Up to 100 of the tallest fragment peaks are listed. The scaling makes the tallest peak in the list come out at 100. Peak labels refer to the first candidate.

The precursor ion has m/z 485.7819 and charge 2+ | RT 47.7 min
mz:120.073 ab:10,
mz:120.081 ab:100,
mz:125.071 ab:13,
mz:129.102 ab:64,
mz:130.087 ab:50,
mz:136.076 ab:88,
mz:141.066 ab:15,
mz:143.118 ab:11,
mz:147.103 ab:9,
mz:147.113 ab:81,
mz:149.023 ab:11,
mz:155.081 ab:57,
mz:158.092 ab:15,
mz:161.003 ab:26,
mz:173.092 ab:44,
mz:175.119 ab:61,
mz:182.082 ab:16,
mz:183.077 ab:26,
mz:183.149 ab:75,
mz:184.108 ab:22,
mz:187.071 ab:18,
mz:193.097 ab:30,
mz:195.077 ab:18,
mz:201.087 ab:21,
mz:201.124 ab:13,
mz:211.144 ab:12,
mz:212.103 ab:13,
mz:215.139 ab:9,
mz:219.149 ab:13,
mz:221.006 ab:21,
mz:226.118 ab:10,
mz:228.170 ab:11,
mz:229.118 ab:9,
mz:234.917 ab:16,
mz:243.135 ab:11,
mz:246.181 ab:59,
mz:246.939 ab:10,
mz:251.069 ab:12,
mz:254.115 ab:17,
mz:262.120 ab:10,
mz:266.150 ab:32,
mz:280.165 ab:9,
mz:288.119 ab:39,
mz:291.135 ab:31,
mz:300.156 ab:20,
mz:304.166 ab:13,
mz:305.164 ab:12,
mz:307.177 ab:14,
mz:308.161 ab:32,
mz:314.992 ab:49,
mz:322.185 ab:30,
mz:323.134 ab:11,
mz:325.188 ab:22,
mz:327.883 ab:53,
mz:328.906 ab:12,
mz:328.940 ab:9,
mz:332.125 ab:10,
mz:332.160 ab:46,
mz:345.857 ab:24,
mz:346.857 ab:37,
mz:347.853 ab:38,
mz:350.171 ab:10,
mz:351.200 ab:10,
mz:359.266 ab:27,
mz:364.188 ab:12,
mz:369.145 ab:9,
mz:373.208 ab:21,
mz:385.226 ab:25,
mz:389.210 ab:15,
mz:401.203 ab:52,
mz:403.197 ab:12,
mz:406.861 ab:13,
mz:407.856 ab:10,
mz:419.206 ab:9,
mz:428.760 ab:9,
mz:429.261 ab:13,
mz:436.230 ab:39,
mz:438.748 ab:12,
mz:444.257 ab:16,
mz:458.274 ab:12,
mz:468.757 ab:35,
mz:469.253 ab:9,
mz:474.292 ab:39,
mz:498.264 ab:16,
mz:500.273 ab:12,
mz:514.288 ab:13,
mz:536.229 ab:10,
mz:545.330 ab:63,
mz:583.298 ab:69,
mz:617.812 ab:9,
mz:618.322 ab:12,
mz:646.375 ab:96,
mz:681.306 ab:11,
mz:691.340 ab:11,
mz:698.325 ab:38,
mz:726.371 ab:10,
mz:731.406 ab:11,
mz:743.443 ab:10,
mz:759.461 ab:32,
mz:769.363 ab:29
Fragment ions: {"129.102": "y1-H2O", "130.087": "y1-NH3", "147.113": "y1", "184.108": "a2", "195.077": "b2-NH3", "212.103": "b2", "228.170": "y2-H2O", "246.181": "y2", "288.119": "int TAD", "300.156": "int ADI", "307.177": "b3-H2O", "308.161": "b3-NH3", "325.188": "b3", "359.266": "y3", "401.203": "int ITAD", "428.760": "y8++", "474.292": "y4", "545.330": "y5", "646.375": "y6", "759.461": "y7"}
Interpretation: NPITADIVK, very strong, 99%
PTMs: none | Calculated mass: 969.5495 Da | Mass error: -0.3 ppm | Explained intensity: 30% | Cleavages seen: 8 of 8 | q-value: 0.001 | From protein: 6-phosphofructokinase (PTSG_05032, F2U9B3) | Position in protein: 318-326 | Taxon: Salpingoeca rosetta | Precursor neutral mass: 969.549 Da

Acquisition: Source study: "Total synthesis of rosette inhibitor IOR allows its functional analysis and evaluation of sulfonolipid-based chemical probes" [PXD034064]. Proteins were digested with trypsin.